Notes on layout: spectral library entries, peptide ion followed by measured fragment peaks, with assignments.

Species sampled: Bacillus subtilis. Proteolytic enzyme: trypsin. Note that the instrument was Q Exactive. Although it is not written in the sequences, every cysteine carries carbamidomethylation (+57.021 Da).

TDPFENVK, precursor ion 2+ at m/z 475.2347
101.071 : 2187
102.055 : 1455 [immonium E]
120.081 : 7855 [immonium F]
129.065 : 2066
129.102 : 4765 [y(1)-H2O]
130.086 : 2721 [y(1)-NH3]
136.075 : 3674
147.112 : 3283 [y(1)]
148.060 : 1394
159.091 : 1843
171.077 : 2938
175.119 : 4012
178.052 : 1629
189.087 : 3445 [a(2)]
199.179 : 2284
201.124 : 1626
210.023 : 1362
215.138 : 1166
217.082 : 2232 [b(2)]
217.134 : 1143
219.148 : 1778
227.175 : 2718
229.117 : 1119
247.127 : 2659
251.066 : 1688
336.982 : 2028
343.047 : 1459
351.187 : 1519
367.197 : 9999 [y(6)++]
446.271 : 1735
457.275 : 2708
467.236 : 2068
488.208 : 1312
489.264 : 1135 [y(4)]
575.311 : 1092
587.275 : 1152
636.333 : 3247 [y(5)]
690.320 : 1353
701.358 : 1825
733.391 : 5243 [y(6)]
ID confidence: almost certain, 98%